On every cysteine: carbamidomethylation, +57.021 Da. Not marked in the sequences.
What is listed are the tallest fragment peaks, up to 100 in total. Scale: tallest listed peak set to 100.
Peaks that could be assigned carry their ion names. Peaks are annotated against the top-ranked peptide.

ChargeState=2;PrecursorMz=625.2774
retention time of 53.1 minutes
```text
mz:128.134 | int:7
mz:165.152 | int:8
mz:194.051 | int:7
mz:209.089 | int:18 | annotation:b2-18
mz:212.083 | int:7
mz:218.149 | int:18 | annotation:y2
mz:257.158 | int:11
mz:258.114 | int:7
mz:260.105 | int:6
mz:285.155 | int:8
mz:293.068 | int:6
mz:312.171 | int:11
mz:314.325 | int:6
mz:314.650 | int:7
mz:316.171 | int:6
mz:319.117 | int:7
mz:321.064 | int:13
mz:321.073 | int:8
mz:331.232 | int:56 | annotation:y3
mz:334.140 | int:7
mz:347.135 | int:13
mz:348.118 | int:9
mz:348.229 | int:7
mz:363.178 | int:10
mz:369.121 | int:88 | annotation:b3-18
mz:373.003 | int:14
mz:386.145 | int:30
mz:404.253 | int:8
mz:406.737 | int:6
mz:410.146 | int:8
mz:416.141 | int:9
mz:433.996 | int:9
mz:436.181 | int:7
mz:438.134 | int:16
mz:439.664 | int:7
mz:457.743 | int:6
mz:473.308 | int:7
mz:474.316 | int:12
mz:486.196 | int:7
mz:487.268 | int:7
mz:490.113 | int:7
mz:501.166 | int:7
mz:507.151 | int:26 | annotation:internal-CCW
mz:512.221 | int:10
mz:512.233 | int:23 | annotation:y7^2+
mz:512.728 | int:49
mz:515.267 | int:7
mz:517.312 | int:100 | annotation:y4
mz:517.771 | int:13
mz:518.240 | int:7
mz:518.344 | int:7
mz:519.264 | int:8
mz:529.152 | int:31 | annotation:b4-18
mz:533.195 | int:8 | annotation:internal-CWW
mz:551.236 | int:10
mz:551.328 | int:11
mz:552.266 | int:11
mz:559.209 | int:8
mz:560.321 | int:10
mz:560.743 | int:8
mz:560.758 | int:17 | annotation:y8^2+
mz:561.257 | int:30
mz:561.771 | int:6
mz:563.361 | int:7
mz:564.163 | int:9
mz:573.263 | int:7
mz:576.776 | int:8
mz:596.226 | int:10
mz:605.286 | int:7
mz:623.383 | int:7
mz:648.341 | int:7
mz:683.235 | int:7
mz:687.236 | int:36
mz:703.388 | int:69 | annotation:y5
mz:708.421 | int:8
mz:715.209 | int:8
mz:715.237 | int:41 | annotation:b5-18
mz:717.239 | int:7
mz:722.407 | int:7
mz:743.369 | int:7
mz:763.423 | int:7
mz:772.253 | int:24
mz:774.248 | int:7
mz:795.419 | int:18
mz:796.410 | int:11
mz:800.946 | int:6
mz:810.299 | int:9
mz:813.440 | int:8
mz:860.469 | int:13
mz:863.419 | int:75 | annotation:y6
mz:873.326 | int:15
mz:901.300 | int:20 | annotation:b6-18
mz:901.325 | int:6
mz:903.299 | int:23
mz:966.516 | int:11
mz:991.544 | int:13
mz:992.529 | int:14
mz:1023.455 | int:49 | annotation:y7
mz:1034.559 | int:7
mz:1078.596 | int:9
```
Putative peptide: EPCCWWLAK
Match probability: 0.99
Mods: only the fixed ones
Chemical formula: C57H80N14O14S2
Calculated mass: 1248.5420 Da
Explained intensity: 42%
Bonds covered: 7 of 8
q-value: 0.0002
Source protein: Fragile X messenger ribonucleoprotein 1 (FMR1, Q06787)
Measured neutral mass: 1248.540 Da

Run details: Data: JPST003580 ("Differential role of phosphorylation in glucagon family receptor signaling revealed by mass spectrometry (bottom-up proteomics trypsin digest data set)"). Sample species: Homo sapiens. The study asks which C-terminal tail residues of glucagon-family class B1 GPCRs (GCGR, GIPR, GLP-1R) become phosphorylated after agonist stimulation. In this bottom-up dataset, HEK293-derived cells transiently expressing FLAG-tagged GCGR or GIPR were stimulated for 10 min with 1 µM native peptide agonist or DMSO vehicle. In a further GCGR experiment, cells were treated with a biotinylated agonist or antagonist and the receptor was enriched on streptavidin. Receptors were immunoprecipitated or enriched and digested with trypsin for phosphopeptide quantification. Sample details: strain: FreeStyle 293-F; material: cells; treatment: biotinylated GCGR agonist; dose: 1 µM; time: 10 min. The digesting enzyme was trypsin.